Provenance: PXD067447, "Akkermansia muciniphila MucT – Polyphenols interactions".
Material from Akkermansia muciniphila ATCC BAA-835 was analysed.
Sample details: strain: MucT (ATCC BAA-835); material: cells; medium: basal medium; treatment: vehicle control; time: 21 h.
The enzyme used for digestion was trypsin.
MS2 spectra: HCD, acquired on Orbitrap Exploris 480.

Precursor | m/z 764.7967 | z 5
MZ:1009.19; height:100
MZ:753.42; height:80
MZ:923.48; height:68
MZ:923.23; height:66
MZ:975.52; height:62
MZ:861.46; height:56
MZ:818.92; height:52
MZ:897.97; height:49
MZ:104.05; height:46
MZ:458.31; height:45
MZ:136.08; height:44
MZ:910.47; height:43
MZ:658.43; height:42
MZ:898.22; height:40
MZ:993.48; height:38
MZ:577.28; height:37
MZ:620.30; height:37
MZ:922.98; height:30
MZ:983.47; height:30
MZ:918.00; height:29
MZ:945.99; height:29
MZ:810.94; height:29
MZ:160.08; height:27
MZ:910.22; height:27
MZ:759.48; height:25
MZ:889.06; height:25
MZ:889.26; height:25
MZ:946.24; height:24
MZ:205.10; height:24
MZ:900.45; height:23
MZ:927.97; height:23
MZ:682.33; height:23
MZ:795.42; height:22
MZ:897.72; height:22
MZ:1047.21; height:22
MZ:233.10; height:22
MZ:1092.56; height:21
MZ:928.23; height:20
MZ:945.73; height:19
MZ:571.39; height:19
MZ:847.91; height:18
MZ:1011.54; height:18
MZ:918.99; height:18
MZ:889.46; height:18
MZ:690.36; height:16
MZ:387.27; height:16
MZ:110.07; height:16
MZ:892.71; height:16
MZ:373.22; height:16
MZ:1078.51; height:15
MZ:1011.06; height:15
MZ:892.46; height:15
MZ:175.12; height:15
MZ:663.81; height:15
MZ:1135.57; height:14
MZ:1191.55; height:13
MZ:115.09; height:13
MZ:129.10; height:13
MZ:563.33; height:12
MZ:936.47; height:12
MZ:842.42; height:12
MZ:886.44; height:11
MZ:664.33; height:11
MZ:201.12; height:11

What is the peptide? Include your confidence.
{"MTAIQHIPERTPFNYADLTDYREGQITSLALVR": "99%"}

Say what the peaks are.
104.05 -> immonium M; 110.07 -> immonium H; 136.08 -> immonium Y; 175.12 -> y1; 201.12 -> int SL; 205.10 -> a2; 233.10 -> b2; 387.27 -> y3; 458.31 -> y4; 571.39 -> y5; 658.43 -> y6; 664.33 -> b6-H2O; 682.33 -> b6; 753.42 -> y13++; 795.42 -> b7; 810.94 -> y14++; 818.92 -> b14++; 861.46 -> y15++; 900.45 -> b15++; 918.00 -> y16++; 975.52 -> y17++; 983.47 -> b25+++; 993.48 -> b17++; 1009.19 -> y26+++; 1092.56 -> y19++

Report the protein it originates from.
Cupin 2 conserved barrel domain protein (Amuc_0914, B2UQL1), residues 1 to 33.

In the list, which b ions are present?
b2, b6, b7, b14, b15, b17 and b25.